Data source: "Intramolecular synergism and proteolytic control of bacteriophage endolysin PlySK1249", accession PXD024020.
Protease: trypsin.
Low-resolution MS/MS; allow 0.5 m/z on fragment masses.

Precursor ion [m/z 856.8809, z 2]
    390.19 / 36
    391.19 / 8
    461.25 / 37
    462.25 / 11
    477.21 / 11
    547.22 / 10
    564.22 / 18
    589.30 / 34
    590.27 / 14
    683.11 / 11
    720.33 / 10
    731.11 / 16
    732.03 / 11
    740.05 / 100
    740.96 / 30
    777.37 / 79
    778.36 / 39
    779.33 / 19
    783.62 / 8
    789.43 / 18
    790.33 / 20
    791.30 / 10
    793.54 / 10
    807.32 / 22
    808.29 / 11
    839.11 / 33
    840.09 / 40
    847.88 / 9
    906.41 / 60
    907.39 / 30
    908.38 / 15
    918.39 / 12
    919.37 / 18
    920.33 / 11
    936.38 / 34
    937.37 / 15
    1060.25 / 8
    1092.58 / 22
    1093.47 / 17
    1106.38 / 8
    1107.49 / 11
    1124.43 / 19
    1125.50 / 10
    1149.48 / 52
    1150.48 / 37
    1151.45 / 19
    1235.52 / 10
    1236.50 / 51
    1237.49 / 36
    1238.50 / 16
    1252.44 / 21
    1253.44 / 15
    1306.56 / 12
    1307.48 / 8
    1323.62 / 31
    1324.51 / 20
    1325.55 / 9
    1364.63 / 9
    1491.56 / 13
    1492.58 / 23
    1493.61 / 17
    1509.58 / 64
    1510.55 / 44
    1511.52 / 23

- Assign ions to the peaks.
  {"390.19": "y3 +WGK", "461.25": "y4 +A", "589.30": "y5 +Q", "720.33": "y6 +M", "777.37": "y7 +G", "906.41": "y8 +E", "1092.58": "y9 +W", "1149.48": "y10 +G", "1236.50": "y11 +S", "1364.63": "y12 +Q", "740.05": "y13(2+) +N", "477.21": "b4", "564.22": "b5 +S", "807.32": "b7 +GW", "936.38": "b8 +E", "1124.43": "b10 +GM", "1252.44": "b11 +Q", "1323.62": "b12 +A", "1509.58": "b13 +W", "547.22": "b5-NH3", "790.33": "b7-NH3", "918.39": "b8-H2O", "919.37": "b8-NH3", "1106.38": "b10-H2O", "1107.49": "b10-NH3", "1235.52": "b11-NH3", "1306.56": "b12-NH3", "1491.56": "b13-H2O", "1492.58": "b13-NH3", "847.88": "parent-H2O(2+)", "391.19": "y3 M+1", "462.25": "y4 M+1", "590.27": "y5 M+1", "778.36": "y7 M+1", "791.30": "b7-NH3 M+1", "808.29": "b7 M+1", "907.39": "y8 M+1", "920.33": "b8-NH3 M+1", "937.37": "b8 M+1", "1093.47": "y9 M+1", "1125.50": "b10 M+1", "1150.48": "y10 M+1", "1237.49": "y11 M+1", "1253.44": "b11 M+1", "1307.48": "b12-NH3 M+1", "1324.51": "b12 M+1", "1493.61": "b13-NH3 M+1", "1510.55": "b13 M+1"}

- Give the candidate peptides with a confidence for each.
  SFNQSGWEGMQAWGK, secure

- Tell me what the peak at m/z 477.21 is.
  Identity of m/z 477.21: b4 - the first 4 residues (SFNQ), charge 1+.

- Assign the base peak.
  Ion y13(2+) is the peak at m/z 740.05: the last 13 residues (NQSGWEGMQAWGK), charge 2+.

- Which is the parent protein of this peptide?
  BMP family ABC transporter substrate-binding protein (tmpC_1, A0A075N4B9, Streptococcus agalactiae), residues 51 to 65 (shared; other genes: 1).

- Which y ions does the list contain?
  y3, y4, y5, y6, y7, y8, y9, y10, y11, y12 and y13.